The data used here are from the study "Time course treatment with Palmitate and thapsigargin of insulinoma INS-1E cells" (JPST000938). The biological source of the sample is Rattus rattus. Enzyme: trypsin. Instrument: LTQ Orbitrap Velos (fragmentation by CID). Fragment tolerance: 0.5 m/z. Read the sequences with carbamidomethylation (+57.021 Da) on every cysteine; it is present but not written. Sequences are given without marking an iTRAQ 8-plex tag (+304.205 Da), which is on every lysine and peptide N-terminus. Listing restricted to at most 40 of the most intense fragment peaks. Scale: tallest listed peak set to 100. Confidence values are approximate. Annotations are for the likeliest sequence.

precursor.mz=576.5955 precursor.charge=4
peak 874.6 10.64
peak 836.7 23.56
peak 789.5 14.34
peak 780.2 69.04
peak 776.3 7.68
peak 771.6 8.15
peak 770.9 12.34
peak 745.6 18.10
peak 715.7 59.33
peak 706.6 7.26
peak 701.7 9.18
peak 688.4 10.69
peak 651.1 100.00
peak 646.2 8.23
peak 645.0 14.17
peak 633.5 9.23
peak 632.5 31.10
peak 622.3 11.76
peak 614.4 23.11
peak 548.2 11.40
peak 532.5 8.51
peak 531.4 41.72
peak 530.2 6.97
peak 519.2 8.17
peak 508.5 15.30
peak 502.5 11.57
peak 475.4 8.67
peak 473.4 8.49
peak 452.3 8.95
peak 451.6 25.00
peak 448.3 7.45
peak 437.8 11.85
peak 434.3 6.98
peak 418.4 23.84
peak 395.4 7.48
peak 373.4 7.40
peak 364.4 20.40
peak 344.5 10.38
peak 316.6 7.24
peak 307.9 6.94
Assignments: 706.6: y4, 789.5: y5 +T[Dehydrated], 395.4: y5++, 508.5: y7++ +IL, 622.3: y9++ +DL, 651.1: y10++ +G, 715.7: y11++ +E, 780.2: y12++ +E, 836.7: y13++ +L, 418.4: b1 +I, 531.4: b2 +I, 632.5: b3 +T, 745.6: b4 +L, 373.4: b4++, 874.6: b5 +E, 645.0: b9++, 701.7: b10++ +I, 434.3: y1-NH3, 614.4: b3-H2O, 532.5: b2 isotope, 633.5: b3 isotope
Rank 1: IITLEEGDLILT[Dehydrated]GTPK (possible, 60%) or IITLEEGDLILTGT[Dehydrated]PK (unlikely, 30%)
The site of the modification is ambiguous.
From protein: Oxaloacetate tautomerase FAHD1, mitochondrial (Fahd1, Q6AYQ8)